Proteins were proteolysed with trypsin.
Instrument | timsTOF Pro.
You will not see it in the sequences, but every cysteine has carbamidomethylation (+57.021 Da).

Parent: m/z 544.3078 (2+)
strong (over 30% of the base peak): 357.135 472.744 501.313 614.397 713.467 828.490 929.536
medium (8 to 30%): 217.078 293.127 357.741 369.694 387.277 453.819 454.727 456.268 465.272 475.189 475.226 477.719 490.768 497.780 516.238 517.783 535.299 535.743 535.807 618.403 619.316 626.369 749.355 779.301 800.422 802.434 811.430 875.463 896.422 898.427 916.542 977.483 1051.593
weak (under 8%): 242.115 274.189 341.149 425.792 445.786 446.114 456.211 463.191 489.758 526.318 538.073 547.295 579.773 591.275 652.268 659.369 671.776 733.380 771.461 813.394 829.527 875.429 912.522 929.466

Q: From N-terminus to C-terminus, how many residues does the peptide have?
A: The peptide has 10 residues.

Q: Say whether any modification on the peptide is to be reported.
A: Nope.

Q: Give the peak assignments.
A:
b3-H2O 242.115
y2 274.189
b4-H2O 357.135
y3 387.277
b5-H2O 456.211
y8-H2O++ 456.268
y8++ 465.272
y4 501.313
precursor-H2O++ 535.299
y5 614.397
y6 713.467
y7 828.490
y8-NH3 912.522
y8 929.536

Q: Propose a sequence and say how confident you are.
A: GTTDVLNIVR (very strong)

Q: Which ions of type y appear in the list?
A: y2, y3, y4, y5, y6, y7 and y8.